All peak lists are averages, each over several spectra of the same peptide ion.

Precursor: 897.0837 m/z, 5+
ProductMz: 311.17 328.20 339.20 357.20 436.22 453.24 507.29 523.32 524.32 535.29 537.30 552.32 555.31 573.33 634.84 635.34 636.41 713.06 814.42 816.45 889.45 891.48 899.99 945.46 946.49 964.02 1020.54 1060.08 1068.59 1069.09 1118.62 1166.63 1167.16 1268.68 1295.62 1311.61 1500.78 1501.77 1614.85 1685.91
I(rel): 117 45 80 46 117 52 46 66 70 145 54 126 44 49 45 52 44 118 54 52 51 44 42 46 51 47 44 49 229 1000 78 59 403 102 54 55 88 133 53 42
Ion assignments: y(5) 555.31 | y(8) +GTT 814.42 | y(9) +M 945.46 | y(12) +PLL 1268.68 | y(12)^2 634.84 | b(6) 573.33 | b(11) 1068.59 | y(5)-H2O 537.30 | y(12)^2 isotope 635.34
Best hit: SLASTLPVTTPILLIHNGMGTIEELQNIQQPLLMGTTTHAAR
Chance of being right: 60%

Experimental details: The analysed material came from Escherichia coli. Peptide fragmentation: HCD.